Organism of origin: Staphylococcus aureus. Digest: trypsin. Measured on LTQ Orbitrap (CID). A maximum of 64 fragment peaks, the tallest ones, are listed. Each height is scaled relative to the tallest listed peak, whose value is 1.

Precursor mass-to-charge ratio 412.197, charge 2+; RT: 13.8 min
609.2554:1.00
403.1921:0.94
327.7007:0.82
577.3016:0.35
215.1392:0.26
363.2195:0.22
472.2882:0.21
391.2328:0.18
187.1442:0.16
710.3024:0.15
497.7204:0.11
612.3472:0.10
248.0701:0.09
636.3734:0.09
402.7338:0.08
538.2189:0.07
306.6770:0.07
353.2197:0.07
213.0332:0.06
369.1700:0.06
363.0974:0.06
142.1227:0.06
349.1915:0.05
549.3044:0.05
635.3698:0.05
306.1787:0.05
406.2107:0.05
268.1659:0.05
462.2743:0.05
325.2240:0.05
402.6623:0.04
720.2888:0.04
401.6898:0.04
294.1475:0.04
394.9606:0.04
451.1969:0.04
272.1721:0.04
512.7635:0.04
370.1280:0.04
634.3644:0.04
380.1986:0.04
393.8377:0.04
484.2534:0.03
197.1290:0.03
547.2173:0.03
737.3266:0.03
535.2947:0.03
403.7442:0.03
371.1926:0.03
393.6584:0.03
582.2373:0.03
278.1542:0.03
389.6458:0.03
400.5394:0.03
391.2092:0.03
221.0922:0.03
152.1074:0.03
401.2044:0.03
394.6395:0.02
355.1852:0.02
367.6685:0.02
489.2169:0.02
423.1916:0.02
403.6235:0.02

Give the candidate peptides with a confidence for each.
LTADEM(+15.99)K, almost certain

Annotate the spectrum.
187.14 -> a2+; 197.13 -> b2-H2O+; 215.14 -> b2+; 268.17 -> b3-H2O+; 294.15 -> y2+; 380.20 -> p-CH4SO++; 401.20 -> b4+; 403.19 -> p-H2O++; 423.19 -> y3+; 538.22 -> y4+; 609.26 -> y5+; 710.30 -> y6+

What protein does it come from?
Dihydrolipoyllysine-residue acetyltransferase component of pyruvate dehydrogenase complex (pdhC, Q59821), residues 336 to 342 (shared; other genes: 1).